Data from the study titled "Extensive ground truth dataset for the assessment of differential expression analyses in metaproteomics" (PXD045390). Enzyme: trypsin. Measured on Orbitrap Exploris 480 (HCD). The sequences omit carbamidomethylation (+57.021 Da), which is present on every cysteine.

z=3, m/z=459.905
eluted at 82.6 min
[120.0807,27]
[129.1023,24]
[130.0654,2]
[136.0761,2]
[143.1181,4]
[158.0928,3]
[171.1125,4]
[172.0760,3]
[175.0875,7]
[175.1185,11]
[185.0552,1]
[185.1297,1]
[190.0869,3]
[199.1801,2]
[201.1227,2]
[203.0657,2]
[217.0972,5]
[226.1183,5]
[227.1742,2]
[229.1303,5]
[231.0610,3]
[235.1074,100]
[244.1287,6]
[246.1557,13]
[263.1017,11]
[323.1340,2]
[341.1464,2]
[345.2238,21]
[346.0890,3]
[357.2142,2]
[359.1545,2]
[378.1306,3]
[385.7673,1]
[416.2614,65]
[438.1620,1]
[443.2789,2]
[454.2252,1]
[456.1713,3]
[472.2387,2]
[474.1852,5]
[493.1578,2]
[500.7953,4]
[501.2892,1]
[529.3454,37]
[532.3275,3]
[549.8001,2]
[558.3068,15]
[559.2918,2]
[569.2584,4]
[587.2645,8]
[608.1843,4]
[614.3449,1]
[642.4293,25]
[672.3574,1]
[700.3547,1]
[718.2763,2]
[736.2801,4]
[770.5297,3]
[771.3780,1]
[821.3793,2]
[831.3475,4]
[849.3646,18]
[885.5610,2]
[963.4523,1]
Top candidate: DFDDDKLIAVAR (99%)
Chemical formula: C60H96N16O21 | Cleavages seen: 10 of 11 | Observed mass: 1376.693 Da | Stretches of unproven order: D1-F2
Explained peaks:
mz,ion
235.11,a2
416.26,y4
529.35,y5
120.08,immonium F
642.43,y6
345.22,y3
849.36,b7
558.31,y10^2
246.16,y2
263.10,b2
175.12,y1
244.13,internal DK
229.13,y2-NH3
474.19,internal DDDK
831.35,b7-H2O
143.12,internal AV-CO
500.80,y9^2
171.11,internal AV
608.18,b5
736.28,b6
231.06,internal DD
770.53,y7
346.09,internal DDD
378.13,b3
158.09,y1-NH3
493.16,b4
199.18,internal LI-CO
357.21,internal DKL
472.24,internal DDKL
549.80,y10-NH3^2
443.28,y8^2
227.17,internal LI
359.15,internal DDK
203.07,internal DD-CO
718.28,b6-H2O
885.56,y8
185.13,internal IA
385.77,y7^2
454.23,precursor-NH3^3